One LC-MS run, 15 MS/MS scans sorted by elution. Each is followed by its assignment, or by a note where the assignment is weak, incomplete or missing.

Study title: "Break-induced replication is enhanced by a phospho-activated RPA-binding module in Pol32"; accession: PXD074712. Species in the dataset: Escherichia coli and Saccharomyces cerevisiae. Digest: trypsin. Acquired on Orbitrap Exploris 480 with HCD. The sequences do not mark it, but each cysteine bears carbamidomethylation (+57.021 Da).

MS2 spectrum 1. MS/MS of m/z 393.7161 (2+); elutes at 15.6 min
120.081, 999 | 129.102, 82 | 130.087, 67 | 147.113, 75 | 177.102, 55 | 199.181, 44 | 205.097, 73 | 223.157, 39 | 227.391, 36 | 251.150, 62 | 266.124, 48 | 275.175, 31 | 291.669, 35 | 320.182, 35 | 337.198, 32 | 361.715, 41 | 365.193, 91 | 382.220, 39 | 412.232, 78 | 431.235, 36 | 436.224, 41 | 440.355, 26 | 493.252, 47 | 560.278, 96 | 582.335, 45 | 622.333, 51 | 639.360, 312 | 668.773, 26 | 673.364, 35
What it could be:
- FGGIHQK - 95%
PTMs: none
Chemical formula: C36H55N11O9
Specificity: one end was not made by the enzyme
Fragment assignments: 120.081 (imm(F)) | 129.102 (y1-H2O) | 130.087 (y1-NH3) | 147.113 (y1) | 177.102 (a2) | 205.097 (b2) | 223.157 (internal IH-CO) | 251.150 (internal IH) | 266.124 (internal HQ) | 275.175 (y2) | 291.669 (y5 2+) | 320.182 (y6 2+) | 365.193 (internal GGIH) | 412.232 (y3) | 582.335 (y5) | 622.333 (y6-NH3) | 639.360 (y6)

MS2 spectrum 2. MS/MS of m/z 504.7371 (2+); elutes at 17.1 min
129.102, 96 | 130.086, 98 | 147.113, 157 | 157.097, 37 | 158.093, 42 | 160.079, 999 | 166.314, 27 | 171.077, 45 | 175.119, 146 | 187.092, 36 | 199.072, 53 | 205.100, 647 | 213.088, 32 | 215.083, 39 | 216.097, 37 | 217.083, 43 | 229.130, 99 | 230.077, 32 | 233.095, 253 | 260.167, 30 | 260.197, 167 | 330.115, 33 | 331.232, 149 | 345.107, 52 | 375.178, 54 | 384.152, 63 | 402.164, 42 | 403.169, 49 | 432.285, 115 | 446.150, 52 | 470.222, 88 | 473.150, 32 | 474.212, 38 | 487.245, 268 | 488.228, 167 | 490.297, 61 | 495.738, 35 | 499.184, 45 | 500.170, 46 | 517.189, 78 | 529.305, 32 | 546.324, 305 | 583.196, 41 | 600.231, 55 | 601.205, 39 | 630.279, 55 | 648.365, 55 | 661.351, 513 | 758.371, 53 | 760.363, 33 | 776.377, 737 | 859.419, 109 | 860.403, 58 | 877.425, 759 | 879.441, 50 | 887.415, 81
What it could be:
- MTDN(deam)NTALK - 98%
PTMs: deamidation on N4
Chemical formula: C40H69N11O17S
Fragment assignments: 129.102 (y1-H2O) | 130.086 (y1-NH3) | 147.113 (y1) | 199.072 (internal TD-H2O) | 205.100 (a2) | 215.083 (b2-H2O) | 216.097 (internal NT) | 217.083 (internal TD) | 230.077 (internal N(deam)N) | 233.095 (b2) | 260.197 (y2) | 330.115 (b3-H2O) | 331.232 (y3) | 345.107 (internal DN(deam)N) | 402.164 (internal N(deam)NTA) | 432.285 (y4) | 446.150 (internal TDN(deam)N) | 546.324 (y5) | 661.351 (y6) | 758.371 (y7-H2O) | 776.377 (y7) | 859.419 (y8-H2O) | 860.403 (y8-NH3) | 877.425 (y8)

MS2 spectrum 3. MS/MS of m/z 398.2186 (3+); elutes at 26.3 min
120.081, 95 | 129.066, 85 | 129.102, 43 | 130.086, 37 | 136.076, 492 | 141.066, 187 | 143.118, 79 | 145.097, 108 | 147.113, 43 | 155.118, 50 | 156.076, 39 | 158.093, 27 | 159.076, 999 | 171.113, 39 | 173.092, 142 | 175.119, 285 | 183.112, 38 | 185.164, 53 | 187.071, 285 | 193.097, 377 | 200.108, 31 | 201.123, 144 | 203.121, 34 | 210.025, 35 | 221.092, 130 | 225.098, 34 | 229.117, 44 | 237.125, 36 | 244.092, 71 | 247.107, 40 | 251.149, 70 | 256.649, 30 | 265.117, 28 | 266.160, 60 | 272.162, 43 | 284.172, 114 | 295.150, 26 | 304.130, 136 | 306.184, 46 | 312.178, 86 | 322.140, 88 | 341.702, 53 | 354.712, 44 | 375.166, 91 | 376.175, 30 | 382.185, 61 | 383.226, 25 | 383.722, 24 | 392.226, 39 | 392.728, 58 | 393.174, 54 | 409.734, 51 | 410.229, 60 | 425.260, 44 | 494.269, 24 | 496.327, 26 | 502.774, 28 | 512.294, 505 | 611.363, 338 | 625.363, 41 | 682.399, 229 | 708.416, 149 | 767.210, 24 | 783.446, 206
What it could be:
- GADIQPSVLHR - 90%
- GADIQPVSLHR - 10%
PTMs: none
Chemical formula: C51H85N17O16
Specificity: one end was not made by the enzyme
Fragment assignments (first sequence): 129.066 (b2) | 158.093 (y1-NH3) | 175.119 (y1) | 244.092 (b3) | 295.150 (y2-NH3) | 306.184 (y5 2+) | 312.178 (y2) | 354.712 (y6 2+) | 409.734 (y7-H2O 2+) | 410.229 (y7-NH3 2+) | 425.260 (y3) | 611.363 (y5) | 708.416 (y6)

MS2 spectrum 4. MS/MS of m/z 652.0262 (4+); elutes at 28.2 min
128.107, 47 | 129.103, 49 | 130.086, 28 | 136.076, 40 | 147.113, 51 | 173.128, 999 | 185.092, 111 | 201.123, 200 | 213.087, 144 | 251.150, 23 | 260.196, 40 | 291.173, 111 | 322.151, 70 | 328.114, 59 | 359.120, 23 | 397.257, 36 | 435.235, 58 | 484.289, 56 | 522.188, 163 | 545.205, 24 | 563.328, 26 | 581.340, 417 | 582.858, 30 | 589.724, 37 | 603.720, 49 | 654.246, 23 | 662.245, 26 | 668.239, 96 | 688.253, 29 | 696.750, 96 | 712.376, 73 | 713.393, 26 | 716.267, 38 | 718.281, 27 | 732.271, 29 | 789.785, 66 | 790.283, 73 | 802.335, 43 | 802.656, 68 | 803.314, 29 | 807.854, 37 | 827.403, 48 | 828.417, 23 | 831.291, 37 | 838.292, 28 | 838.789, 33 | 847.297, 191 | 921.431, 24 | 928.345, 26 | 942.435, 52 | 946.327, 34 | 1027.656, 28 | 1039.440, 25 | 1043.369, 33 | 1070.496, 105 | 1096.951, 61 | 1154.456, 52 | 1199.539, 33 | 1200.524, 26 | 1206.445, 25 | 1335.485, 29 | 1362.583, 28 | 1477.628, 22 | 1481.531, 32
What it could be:
- TVPDN(deam)GNYEHDYEGADDMPSHIK - 90%
- TVPDNGN(deam)YEHDYEGADDMPSHIK - 5%
PTMs: deamidation on N5
Chemical formula: C110H157N29O43S
Fragment assignments (first sequence): 129.103 (y1-H2O) | 130.086 (y1-NH3) | 136.076 (imm(Y)) | 147.113 (y1) | 173.128 (a2) | 185.092 (internal PS) | 201.123 (b2) | 213.087 (internal PD) | 251.150 (internal HI) | 260.196 (y2) | 291.173 (y5 2+) | 322.151 (internal PSH) | 328.114 (internal PDN(deam)) | 359.120 (internal GADD) | 397.257 (y3) | 435.235 (internal PSHI) | 484.289 (y4) | 563.328 (y5-H2O) | 581.340 (y5) | 662.245 (internal PDN(deam)GNY) | 712.376 (y6) | 802.335 (y21 3+) | 807.854 (y14 2+) | 827.403 (y7) | 942.435 (y8) | 1039.440 (y18 2+) | 1070.496 (y10) | 1096.951 (y19 2+) | 1154.456 (y20 2+) | 1199.539 (y11) | 1362.583 (y12) | 1477.628 (y13)

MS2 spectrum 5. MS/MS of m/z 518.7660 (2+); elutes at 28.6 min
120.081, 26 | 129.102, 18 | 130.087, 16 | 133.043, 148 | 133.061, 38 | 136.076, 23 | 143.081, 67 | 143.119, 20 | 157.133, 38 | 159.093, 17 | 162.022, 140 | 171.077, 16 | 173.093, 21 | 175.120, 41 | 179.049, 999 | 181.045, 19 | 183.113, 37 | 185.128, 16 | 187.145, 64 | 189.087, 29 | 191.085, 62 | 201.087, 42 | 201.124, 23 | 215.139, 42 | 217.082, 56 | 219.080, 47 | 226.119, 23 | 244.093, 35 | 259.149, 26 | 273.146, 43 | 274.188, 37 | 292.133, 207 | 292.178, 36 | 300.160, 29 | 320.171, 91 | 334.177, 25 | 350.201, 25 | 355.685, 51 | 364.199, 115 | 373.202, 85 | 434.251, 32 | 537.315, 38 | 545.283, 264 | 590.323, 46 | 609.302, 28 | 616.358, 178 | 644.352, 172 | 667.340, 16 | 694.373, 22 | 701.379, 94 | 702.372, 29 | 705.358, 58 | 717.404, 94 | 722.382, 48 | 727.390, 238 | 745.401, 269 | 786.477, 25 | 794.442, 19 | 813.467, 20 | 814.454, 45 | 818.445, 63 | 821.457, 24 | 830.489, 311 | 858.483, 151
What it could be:
- RYPQVTLC - 95%
PTMs: only the fixed ones
Chemical formula: C45H73N13O13S
Specificity: one end was not made by the enzyme
Fragment assignments: 133.043 (imm(C(cam))) | 136.076 (imm(Y)) | 179.049 (y1) | 183.113 (internal VT-H2O) | 187.145 (internal TL-CO) | 201.124 (internal VT) | 215.139 (internal TL) | 226.119 (internal PQ) | 273.146 (b4 2+) | 292.133 (y2) | 292.178 (a2) | 320.171 (b2) | 364.199 (b6-H2O 2+) | 373.202 (b6 2+) | 545.283 (b4) | 616.358 (a5) | 644.352 (b5) | 717.404 (a6) | 727.390 (b6-H2O) | 745.401 (b6) | 830.489 (a7) | 858.483 (b7)

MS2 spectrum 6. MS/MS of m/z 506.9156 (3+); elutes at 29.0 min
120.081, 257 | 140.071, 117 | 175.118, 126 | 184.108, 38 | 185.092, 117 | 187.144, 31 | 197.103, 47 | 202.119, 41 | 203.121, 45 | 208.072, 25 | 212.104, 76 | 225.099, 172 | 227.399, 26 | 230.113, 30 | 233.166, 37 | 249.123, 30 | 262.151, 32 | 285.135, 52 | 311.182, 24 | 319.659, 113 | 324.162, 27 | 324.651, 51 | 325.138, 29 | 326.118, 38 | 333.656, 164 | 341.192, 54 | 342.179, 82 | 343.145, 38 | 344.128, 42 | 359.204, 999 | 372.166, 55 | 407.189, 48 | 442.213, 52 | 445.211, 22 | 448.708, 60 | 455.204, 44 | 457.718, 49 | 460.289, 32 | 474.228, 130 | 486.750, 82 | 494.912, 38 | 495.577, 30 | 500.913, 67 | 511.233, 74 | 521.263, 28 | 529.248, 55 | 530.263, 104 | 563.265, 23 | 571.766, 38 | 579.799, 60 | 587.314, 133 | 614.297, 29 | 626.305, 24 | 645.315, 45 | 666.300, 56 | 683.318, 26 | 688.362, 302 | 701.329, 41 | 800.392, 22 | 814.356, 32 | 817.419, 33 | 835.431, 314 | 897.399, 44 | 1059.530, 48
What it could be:
- QTMVSHFTIDPSR - 99%
PTMs: none
Chemical formula: C65H103N19O21S
Specificity: one end was not made by the enzyme
Fragment assignments: 120.081 (imm(F)) | 175.118 (y1) | 185.092 (internal PS) | 197.103 (internal SH-CO) | 202.119 (a2) | 212.104 (b2-H2O) | 225.099 (internal SH) | 230.113 (b2) | 249.123 (internal FT) | 262.151 (y2) | 285.135 (internal HF) | 333.656 (b6-H2O 2+) | 341.192 (y3-H2O) | 342.179 (y3-NH3) | 343.145 (b3-H2O) | 344.128 (b3-NH3) | 359.204 (y3) | 372.166 (internal SHF) | 407.189 (b7-H2O 2+) | 442.213 (b4-H2O) | 455.204 (internal MVSH) | 457.718 (b8-H2O 2+) | 474.228 (y4) | 486.750 (y8 2+) | 500.913 (precursor-H2O 3+) | 521.263 (y9-H2O 2+) | 529.248 (b5-H2O) | 530.263 (y9 2+) | 571.766 (b10-H2O 2+) | 579.799 (y10 2+) | 587.314 (y5) | 645.315 (y11 2+) | 666.300 (b6-H2O) | 688.362 (y6) | 814.356 (b7-NH3) | 817.419 (y7-H2O) | 835.431 (y7) | 1059.530 (y9)

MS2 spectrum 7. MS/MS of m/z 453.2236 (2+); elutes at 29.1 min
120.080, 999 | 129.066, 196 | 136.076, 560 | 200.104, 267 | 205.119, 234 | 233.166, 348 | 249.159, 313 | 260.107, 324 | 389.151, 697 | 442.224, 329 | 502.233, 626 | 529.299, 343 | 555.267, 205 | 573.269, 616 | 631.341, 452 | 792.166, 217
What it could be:
- MQELAQVS - 99%
PTMs: none
Chemical formula: C37H64N10O14S
Specificity: one end was not made by the enzyme
Fragment assignments: 200.104 (internal AQ) | 205.119 (y2) | 260.107 (b2) | 389.151 (b3) | 502.233 (b4) | 555.267 (b5-H2O) | 573.269 (b5)

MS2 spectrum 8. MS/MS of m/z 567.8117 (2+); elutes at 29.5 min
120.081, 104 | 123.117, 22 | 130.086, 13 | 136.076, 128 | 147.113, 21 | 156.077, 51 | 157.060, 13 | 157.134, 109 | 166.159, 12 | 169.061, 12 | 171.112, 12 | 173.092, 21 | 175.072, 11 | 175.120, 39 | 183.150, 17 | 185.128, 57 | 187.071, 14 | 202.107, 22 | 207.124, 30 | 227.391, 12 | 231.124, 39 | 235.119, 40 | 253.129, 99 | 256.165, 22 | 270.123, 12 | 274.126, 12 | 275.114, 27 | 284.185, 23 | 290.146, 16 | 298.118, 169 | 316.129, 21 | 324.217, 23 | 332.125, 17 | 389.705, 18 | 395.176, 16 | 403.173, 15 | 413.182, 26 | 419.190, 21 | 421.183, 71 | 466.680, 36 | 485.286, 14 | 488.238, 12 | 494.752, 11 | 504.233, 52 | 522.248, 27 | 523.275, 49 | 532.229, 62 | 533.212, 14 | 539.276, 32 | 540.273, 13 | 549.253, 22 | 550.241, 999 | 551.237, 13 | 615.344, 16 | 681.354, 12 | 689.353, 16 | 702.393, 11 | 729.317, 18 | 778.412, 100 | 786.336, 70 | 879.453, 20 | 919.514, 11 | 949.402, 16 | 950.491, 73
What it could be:
- AIATPIEYTR - 65%
Fragment assignments: 136.076 (imm(Y)) | 157.134 (a2) | 175.120 (y1) | 185.128 (b2) | 256.165 (b3) | 389.705 (y6 2+) | 551.237 (y4-NH3) | 681.354 (y5) | 778.412 (y6) | 879.453 (y7) | 950.491 (y8)

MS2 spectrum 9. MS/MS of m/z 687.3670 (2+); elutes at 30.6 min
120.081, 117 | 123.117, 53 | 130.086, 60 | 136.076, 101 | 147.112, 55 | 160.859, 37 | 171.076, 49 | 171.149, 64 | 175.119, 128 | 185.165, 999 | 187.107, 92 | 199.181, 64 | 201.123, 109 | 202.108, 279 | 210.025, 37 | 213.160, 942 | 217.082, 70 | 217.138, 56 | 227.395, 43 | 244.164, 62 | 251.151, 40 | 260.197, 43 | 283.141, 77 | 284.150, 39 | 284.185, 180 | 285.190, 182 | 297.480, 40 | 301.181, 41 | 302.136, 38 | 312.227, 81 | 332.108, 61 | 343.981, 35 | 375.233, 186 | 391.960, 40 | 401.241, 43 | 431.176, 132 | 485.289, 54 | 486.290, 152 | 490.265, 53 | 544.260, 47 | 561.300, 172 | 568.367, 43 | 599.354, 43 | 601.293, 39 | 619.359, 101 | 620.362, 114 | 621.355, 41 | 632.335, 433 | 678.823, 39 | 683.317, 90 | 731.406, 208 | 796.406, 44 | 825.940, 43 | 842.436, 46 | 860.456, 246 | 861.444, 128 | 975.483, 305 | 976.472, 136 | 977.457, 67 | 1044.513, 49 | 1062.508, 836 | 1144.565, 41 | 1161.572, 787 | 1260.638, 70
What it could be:
- IVVSDEVAADTVR - 99%
PTMs: none
Chemical formula: C58H100N16O22
Specificity: one end was not made by the enzyme
Fragment assignments: 175.119 (y1) | 185.165 (a2) | 187.107 (internal VS) | 201.123 (internal TV) | 213.160 (b2) | 217.082 (internal DT) | 302.136 (internal VSD) | 312.227 (b3) | 332.108 (internal SDE) | 375.233 (y3) | 431.176 (internal VSDE) | 490.265 (y4) | 561.300 (y5) | 632.335 (y6) | 731.406 (y7) | 842.436 (y8-H2O) | 860.456 (y8) | 975.483 (y9) | 1044.513 (y10-H2O) | 1062.508 (y10) | 1144.565 (y11-NH3) | 1161.572 (y11) | 1260.638 (y12)

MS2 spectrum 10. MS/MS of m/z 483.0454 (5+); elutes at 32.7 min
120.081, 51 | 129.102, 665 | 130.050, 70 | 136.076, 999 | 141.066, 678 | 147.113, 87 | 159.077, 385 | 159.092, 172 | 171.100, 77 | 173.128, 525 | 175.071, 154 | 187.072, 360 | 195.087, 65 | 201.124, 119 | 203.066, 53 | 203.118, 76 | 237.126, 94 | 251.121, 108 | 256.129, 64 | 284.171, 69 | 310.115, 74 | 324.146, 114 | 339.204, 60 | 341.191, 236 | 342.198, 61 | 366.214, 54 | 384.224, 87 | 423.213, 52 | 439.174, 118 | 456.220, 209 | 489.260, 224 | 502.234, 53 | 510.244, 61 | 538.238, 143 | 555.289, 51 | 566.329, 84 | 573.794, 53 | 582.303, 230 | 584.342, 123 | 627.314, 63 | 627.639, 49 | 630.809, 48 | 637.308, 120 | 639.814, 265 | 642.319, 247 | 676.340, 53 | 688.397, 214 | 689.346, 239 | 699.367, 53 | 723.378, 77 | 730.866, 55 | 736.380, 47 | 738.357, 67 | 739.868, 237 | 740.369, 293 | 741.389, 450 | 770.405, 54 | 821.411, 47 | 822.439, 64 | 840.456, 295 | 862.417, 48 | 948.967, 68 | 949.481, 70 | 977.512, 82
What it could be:
- ADSLKPGTYTVDWHVVSVDGHK - 99%
PTMs: none
Chemical formula: C108H163N29O34
Specificity: one end was not made by the enzyme
Fragment assignments: 129.102 (y1-H2O) | 136.076 (imm(Y)) | 147.113 (y1) | 159.077 (a2) | 159.092 (imm(W)) | 171.100 (y3 2+) | 173.128 (internal SL-CO) | 175.071 (internal DS-CO) | 187.072 (b2) | 195.087 (internal GH) | 201.124 (internal SL) | 203.066 (internal DS) | 256.129 (internal PGT) | 284.171 (y2) | 310.115 (internal DGH) | 324.146 (internal WH) | 341.191 (y3) | 384.224 (internal KPGT) | 423.213 (internal WHV) | 439.174 (internal DWH) | 456.220 (y4) | 489.260 (y9 2+) | 538.238 (internal VDWH) | 555.289 (y5) | 573.794 (y10-NH3 2+) | 582.303 (y10 2+) | 630.809 (y11-H2O 2+) | 639.814 (y11 2+) | 642.319 (y6) | 689.346 (y12 2+) | 723.378 (y7-H2O) | 730.866 (y13-H2O 2+) | 739.868 (y13 2+) | 740.369 (y13 2+ iso1) | 741.389 (y7) | 770.405 (b8) | 821.411 (y14 2+) | 822.439 (y8-H2O) | 840.456 (y8) | 948.967 (y17 2+) | 977.512 (y9)

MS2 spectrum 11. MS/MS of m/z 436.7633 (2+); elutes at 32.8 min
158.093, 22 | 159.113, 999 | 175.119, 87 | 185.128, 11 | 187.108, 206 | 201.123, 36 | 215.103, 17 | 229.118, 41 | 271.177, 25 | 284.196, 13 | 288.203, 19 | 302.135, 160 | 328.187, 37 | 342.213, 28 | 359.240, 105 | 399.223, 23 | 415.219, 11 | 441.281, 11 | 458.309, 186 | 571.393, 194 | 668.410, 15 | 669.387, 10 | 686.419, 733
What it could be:
- SVDLVALR - 99%
PTMs: none
Chemical formula: C38H69N11O12
Specificity: one end was not made by the enzyme
Fragment assignments: 158.093 (y1-NH3) | 159.113 (a2) | 175.119 (y1) | 185.128 (internal AL) | 187.108 (b2) | 201.123 (internal DL-CO) | 215.103 (internal VD) | 229.118 (internal DL) | 271.177 (y2-NH3) | 284.196 (internal LVA) | 288.203 (y2) | 302.135 (b3) | 328.187 (internal VDL) | 342.213 (y3-NH3) | 359.240 (y3) | 399.223 (internal DLVA) | 415.219 (b4) | 441.281 (y4-NH3) | 458.309 (y4) | 571.393 (y5) | 668.410 (y6-H2O) | 669.387 (y6-NH3) | 686.419 (y6)

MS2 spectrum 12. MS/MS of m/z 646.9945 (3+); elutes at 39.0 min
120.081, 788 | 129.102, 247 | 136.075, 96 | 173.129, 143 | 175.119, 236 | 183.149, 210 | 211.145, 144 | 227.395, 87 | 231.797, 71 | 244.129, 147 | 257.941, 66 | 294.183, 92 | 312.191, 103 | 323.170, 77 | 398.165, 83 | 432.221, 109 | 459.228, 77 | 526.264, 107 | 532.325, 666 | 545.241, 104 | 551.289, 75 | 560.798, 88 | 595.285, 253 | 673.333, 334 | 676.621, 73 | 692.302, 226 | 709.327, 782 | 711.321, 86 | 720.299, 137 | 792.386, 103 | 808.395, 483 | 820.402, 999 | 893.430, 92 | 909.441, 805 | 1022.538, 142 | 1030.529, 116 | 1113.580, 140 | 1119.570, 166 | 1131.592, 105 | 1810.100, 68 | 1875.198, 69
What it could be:
- KPGQDFFPLTVNYQER - 99%
PTMs: none
Chemical formula: C89H131N23O26
Specificity: one end was not made by the enzyme
Fragment assignments: 120.081 (imm(F)) | 136.075 (imm(Y)) | 175.119 (y1) | 183.149 (internal PL-CO) | 211.145 (internal PL) | 294.183 (internal PLT-H2O) | 312.191 (internal PLT) | 398.165 (internal PGQD) | 432.221 (y3) | 459.228 (b8 2+) | 526.264 (b5) | 551.289 (y9-H2O 2+) | 595.285 (y4) | 673.333 (b6) | 692.302 (y5-NH3) | 709.327 (y5) | 808.395 (y6) | 820.402 (b7) | 909.441 (y7) | 1022.538 (y8) | 1030.529 (b9) | 1113.580 (b10-H2O) | 1119.570 (y9) | 1131.592 (b10)

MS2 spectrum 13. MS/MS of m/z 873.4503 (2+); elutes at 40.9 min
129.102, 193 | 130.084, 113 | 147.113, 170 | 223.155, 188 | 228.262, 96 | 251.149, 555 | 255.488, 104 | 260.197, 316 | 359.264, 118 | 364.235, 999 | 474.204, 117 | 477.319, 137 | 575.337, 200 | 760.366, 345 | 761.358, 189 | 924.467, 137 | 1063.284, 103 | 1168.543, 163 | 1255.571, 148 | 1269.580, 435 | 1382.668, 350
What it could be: unknown

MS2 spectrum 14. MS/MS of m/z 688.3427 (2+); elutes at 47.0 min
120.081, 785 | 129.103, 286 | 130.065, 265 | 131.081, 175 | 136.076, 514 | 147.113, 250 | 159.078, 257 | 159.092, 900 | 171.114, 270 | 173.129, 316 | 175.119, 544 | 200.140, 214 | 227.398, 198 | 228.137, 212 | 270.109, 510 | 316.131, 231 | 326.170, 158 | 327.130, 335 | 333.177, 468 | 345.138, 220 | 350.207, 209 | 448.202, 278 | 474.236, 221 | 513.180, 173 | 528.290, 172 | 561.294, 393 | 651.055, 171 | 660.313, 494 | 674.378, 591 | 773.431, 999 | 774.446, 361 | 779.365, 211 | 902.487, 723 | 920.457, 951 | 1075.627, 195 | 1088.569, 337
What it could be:
- ASEWEVLLDGEK - 99%
PTMs: none
Chemical formula: C61H94N14O22
Specificity: one end was not made by the enzyme
Fragment assignments: 129.103 (y1-H2O) | 131.081 (a2) | 147.113 (y1) | 159.078 (b2) | 159.092 (imm(W)) | 270.109 (b3-H2O) | 316.131 (internal EW) | 333.177 (y3) | 448.202 (y4) | 561.294 (y5) | 674.378 (y6) | 773.431 (y7) | 902.487 (y8) | 1088.569 (y9)

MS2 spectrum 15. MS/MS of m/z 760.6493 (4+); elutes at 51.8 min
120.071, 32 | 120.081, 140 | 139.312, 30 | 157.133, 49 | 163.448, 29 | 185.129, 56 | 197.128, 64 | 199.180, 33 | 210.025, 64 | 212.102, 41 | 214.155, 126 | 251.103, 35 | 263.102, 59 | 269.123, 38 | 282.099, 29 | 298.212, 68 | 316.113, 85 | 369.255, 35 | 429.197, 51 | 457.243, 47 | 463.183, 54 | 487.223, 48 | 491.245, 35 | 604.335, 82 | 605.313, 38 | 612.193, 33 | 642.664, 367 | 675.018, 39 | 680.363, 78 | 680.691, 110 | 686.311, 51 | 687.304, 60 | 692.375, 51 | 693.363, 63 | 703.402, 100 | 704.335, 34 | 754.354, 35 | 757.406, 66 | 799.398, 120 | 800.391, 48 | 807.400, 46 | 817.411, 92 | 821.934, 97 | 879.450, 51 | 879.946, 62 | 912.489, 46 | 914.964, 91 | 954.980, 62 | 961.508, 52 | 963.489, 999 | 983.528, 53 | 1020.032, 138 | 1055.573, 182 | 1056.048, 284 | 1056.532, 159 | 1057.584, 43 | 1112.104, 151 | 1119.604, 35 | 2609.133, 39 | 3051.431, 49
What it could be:
- QLFDEAILALPADEKPRPIDDEFQLR - 90%
PTMs: none
Chemical formula: C137H215N35O43
Specificity: one end was not made by the enzyme
Fragment assignments: 120.081 (imm(F)) | 157.133 (internal AI-CO) | 185.129 (internal AI) | 214.155 (a2) | 263.102 (internal FD) | 298.212 (internal AIL) | 316.113 (internal DEA) | 429.197 (internal DEAI) | 463.183 (internal FDEA) | 487.223 (b4-NH3) | 642.664 (y16 3+) | 680.363 (y17 3+) | 686.311 (b6-H2O) | 687.304 (b6-NH3) | 692.375 (y5) | 693.363 (y11 2+) | 704.335 (b6) | 757.406 (y12 2+) | 799.398 (b7-H2O) | 800.391 (b7-NH3) | 807.400 (y6) | 817.411 (b7) | 821.934 (y13 2+) | 879.450 (y14 2+) | 879.946 (y14 2+ iso1) | 912.489 (b8-H2O) | 914.964 (y15 2+) | 954.980 (y16-NH3 2+) | 963.489 (y16 2+) | 983.528 (b9-H2O) | 1020.032 (y17 2+) | 1112.104 (y19 2+)